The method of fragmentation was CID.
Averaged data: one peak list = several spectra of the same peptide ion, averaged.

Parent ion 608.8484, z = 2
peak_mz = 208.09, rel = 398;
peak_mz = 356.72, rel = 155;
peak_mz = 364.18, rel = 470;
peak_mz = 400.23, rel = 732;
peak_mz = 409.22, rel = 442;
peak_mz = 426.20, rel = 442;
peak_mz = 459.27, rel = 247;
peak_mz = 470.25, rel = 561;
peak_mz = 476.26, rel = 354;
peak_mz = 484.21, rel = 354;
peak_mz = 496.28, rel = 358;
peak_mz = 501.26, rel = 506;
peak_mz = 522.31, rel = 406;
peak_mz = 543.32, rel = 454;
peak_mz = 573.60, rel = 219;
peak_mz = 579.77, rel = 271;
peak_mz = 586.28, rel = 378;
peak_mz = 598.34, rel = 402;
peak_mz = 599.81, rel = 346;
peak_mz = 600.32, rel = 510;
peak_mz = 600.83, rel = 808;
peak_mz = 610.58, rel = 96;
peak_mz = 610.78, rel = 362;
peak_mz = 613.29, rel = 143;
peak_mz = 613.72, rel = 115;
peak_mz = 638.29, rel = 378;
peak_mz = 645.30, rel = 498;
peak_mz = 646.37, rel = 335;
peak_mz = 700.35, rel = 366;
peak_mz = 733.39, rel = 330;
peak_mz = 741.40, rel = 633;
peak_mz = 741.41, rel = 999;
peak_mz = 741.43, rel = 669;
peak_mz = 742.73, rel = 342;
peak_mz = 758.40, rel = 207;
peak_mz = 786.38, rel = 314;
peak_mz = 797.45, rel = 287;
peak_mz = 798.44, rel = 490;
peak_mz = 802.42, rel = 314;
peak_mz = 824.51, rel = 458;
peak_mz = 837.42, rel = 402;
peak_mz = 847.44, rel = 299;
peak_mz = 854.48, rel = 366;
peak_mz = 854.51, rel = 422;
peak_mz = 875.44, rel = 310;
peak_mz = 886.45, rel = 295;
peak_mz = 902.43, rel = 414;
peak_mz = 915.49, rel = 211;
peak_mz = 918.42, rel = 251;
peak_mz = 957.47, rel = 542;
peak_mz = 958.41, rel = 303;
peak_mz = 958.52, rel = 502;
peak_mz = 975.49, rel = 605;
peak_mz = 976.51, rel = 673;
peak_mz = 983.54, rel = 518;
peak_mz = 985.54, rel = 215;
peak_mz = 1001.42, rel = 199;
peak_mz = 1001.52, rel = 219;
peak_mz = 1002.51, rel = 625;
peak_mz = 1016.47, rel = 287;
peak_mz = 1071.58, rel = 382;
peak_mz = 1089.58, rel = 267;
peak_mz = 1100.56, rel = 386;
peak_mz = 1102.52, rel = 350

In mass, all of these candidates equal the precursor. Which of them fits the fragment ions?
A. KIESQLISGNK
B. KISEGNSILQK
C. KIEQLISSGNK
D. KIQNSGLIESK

Answer: D

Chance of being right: 0.99
Explained peaks: 476.26 y4, 599.81 precursor-H2O(2+), 600.32 precursor-NH3(2+), 646.37 y6, 733.39 y7, 741.43 b7, 847.44 y8, 854.51 b8, 957.47 y9-H2O, 975.49 y9, 976.51 y9+i, 983.54 b9, 1071.58 y10-NH3